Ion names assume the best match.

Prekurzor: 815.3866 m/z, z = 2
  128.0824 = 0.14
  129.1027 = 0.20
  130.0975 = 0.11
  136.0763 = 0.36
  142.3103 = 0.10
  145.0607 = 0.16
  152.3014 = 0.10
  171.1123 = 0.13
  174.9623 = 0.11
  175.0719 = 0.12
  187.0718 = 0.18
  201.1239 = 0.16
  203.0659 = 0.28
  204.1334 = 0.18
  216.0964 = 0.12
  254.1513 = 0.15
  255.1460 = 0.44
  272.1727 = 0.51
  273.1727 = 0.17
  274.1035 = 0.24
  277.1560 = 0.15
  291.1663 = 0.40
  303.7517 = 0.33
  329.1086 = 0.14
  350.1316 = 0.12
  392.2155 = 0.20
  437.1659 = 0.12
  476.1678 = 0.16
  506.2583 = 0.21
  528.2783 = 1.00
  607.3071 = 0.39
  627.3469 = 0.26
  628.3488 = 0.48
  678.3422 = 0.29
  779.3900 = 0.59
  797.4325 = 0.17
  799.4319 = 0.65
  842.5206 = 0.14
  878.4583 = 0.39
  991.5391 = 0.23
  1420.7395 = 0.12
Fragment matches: 204.1334 [y2], 291.1663 [y3], 392.2155 [y4], 506.2583 [y5], 607.3071 [y6], 678.3422 [y7], 779.3900 [y8], 878.4583 [y9], 991.5391 [y10], 203.0659 [b2], 476.1678 [b5], 129.1027 [y1-H2O], 329.1086 [b4-H2O], 175.0719 [a2], 274.1035 [internal SGE], 437.1659 [internal SGEY], 136.0763 [immonium Y]
Peptide call: SDSGEYLVTATNTSGK, 0.99
Molecular formula: C67H108N18O29
Monoisotopic mass: 1628.7530 Da
Mass error: +3.5 ppm
Matched intensity: 43%
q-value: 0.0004
Taxon: Drosophila melanogaster
Observed mass: 1628.759 Da

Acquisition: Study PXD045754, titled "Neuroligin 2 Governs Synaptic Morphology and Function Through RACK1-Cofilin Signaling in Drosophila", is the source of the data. Species: Drosophila melanogaster. Proteins were proteolysed with trypsin. The instrument in this experiment was Q Exactive; ions were fragmented by HCD.